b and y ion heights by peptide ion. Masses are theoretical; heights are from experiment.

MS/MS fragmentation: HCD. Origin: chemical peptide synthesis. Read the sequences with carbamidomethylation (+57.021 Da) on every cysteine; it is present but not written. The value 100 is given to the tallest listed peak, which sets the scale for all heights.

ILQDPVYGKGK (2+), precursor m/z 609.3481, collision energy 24
-----
147.113	4 (y1);
204.134	7 (y2);
227.175	38 (b2);
332.229	2 (y3);
355.234	17 (b3);
374.721	4 (y7++);
389.251	9 (y4);
470.261	41 (b4);
496.264	58 (y9++);
552.314	11 (y5);
552.806	50 (y10++);
666.382	3 (b6);
748.435	100 (y7);
829.445	6 (b7);
863.462	62 (y8);
991.521	75 (y9);
1014.562	4 (b9);
1071.583	2 (b10);
1104.605	7 (y10)
-----

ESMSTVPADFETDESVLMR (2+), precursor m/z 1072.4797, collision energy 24
-----
175.119	1 (y1);
217.082	1 (b2);
306.159	1 (y2);
348.122	1 (b3);
419.243	2 (y3);
435.154	1 (b4);
518.312	1 (y4);
536.202	2 (b5);
605.344	1 (y5);
635.271	7 (b6);
734.387	2 (y6);
755.348	14 (y13++);
804.882	4 (y14++);
849.413	1 (y7);
898.922	1 (y16++);
950.461	3 (y8);
964.442	1 (y17++);
1079.504	2 (y9);
1226.572	4 (y10);
1341.599	2 (y11);
1412.636	1 (y12);
1509.689	100 (y13);
1608.757	5 (y14);
1709.805	2 (y15);
1796.837	1 (y16)
-----

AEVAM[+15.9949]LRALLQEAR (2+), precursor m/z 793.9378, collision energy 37
-----
175.119	100 (y1);
201.087	43 (b2);
246.156	81 (y2);
300.155	25 (b3);
371.193	11 (b4);
375.199	6 (y3);
503.257	11 (y4);
535.327	13 (y9++);
616.341	13 (y5);
729.425	11 (y6);
800.462	29 (y7)
-----

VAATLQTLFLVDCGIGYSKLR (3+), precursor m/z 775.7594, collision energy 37
-----
171.113	75 (b2);
175.119	100 (y1);
242.150	32 (b3);
288.203	29 (y2);
343.198	31 (b4);
362.211	11 (y6++);
527.279	15 (y9++);
723.415	38 (y6);
893.520	26 (y8);
1053.551	37 (y9);
1168.578	41 (y10);
1267.646	27 (y11);
1380.730	24 (y12);
1527.799	15 (y13)
-----

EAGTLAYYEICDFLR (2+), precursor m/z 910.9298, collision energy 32
-----
175.119	15 (y1);
201.087	6 (b2);
258.108	5 (b3);
288.203	4 (y2);
359.156	10 (b4);
435.271	33 (y3);
472.240	4 (b5);
543.277	3 (b6);
550.298	14 (y4);
706.341	1 (b7);
710.329	24 (y5);
823.413	35 (y6);
952.456	32 (y7);
1115.519	77 (y8);
1278.582	100 (y9);
1349.620	87 (y10);
1462.703	25 (y11);
1563.751	3 (y12);
1620.773	5 (y13)
-----

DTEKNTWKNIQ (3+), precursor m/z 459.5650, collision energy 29
-----
147.076	100 (y1);
217.082	36 (b2);
260.160	10 (y2);
345.159	2 (b6++);
346.124	3 (b3);
374.203	5 (y3);
395.216	4 (y6++);
474.219	5 (b4);
502.298	52 (y4);
516.285	13 (y8++);
559.267	79 (b9++);
580.807	23 (y9++);
588.262	14 (b5);
615.809	38 (b10++);
631.330	6 (y10++);
688.378	15 (y5);
689.310	19 (b6);
789.425	4 (y6);
875.389	18 (b7);
903.468	7 (y7);
1003.484	13 (b8);
1117.527	2 (b9)
-----

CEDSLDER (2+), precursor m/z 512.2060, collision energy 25
-----
175.119	14 (y1);
290.081	42 (b2);
304.162	24 (y2);
405.107	21 (b3);
419.188	30 (y3);
492.139	7 (b4);
532.273	23 (y4);
619.305	34 (y5);
720.250	3 (b6);
734.332	100 (y6);
863.374	16 (y7)
-----

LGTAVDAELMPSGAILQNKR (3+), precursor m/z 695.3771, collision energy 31
-----
171.113	17 (b2);
175.119	8 (y1);
272.160	23 (b3);
273.161	3 (y4++);
303.214	2 (y2);
329.703	3 (y5++);
343.198	16 (b4);
386.245	3 (y6++);
417.257	5 (y3);
421.764	1 (y7++);
442.266	6 (b5);
450.275	6 (y8++);
493.791	4 (y9++);
542.317	100 (y10++);
545.315	11 (y4);
557.293	4 (b6);
607.837	33 (y11++);
628.330	1 (b7);
658.399	18 (y5);
664.379	14 (y12++);
728.901	14 (y13++);
757.373	5 (b8);
764.419	20 (y14++);
771.484	9 (y6);
821.933	41 (y15++);
842.521	4 (y7);
870.457	5 (b9);
871.467	23 (y16++);
899.542	9 (y8);
906.985	9 (y17++);
957.509	5 (y18++);
986.020	8 (y19++);
1001.497	1 (b10);
1083.627	100 (y10);
1214.667	15 (y11);
1327.751	4 (y12);
1456.794	2 (y13)
-----